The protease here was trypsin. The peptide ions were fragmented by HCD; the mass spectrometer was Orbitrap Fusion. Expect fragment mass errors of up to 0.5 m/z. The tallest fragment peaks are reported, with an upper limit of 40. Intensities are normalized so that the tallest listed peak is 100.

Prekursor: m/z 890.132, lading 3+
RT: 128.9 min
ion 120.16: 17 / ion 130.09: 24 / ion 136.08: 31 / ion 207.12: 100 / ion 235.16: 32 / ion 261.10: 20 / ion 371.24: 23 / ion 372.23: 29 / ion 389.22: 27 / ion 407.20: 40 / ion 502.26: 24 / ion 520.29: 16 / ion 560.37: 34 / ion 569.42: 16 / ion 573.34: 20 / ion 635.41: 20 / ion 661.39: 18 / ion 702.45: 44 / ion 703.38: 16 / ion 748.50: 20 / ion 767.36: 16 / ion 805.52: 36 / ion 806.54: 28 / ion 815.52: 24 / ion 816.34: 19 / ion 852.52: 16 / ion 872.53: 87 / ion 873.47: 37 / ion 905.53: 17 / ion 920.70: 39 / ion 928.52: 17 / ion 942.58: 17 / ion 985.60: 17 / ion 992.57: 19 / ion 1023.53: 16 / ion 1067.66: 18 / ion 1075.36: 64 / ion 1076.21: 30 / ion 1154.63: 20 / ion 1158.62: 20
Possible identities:
* SFGDIPLVHGMPFIS(+27.99)GIGIEALQNK - moderate
Measured neutral mass: 2667.374 Da
Peaks accounted for:
261.10 y2
389.22 y3
573.34 y5
702.45 y6
815.52 y7
872.53 y8
985.60 y9
920.70 y17^2
1075.36 y20^2
235.16 b2
407.20 b4
520.29 b5
1023.53 b10
1154.63 b11
130.09 y1-NH3
371.24 y3-H2O
372.23 y3-NH3
207.12 a2
502.26 y4 or b5-H2O
120.16 imm. F
703.38 y6+i
873.47 y8+i